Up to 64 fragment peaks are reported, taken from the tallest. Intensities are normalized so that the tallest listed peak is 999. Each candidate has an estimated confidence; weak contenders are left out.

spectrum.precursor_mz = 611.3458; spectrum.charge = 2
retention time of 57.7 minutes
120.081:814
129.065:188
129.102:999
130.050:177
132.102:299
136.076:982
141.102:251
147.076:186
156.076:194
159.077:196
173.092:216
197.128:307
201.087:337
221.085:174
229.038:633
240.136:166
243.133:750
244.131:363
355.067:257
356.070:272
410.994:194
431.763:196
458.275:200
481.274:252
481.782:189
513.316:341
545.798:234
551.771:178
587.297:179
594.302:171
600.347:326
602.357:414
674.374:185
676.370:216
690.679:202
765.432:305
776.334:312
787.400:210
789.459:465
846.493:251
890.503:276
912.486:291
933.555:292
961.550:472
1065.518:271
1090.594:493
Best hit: KRLDYITAEI (99%)
Chemical formula: C55H92N14O17; Matched intensity: 34%; Bonds covered: 6 of 9; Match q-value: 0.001; Residues whose order the peaks leave open: K1-D4
Peak labels:
132.102	y1
136.076	imm. Y
243.133	y2-H2O
481.274	b8++
513.316	b4
545.798	b9++
676.370	b5
789.459	b6
890.503	b7
933.555	a8
961.550	b8
1090.594	b9

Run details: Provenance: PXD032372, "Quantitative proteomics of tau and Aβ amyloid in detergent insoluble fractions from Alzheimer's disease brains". Derived from Homo sapiens. Conditions of this sample: material: frontal cortex; clinical group: Alzheimer's disease. Cleaved with Lys-N. Fragmentation by HCD; spectra measured on Orbitrap Eclipse.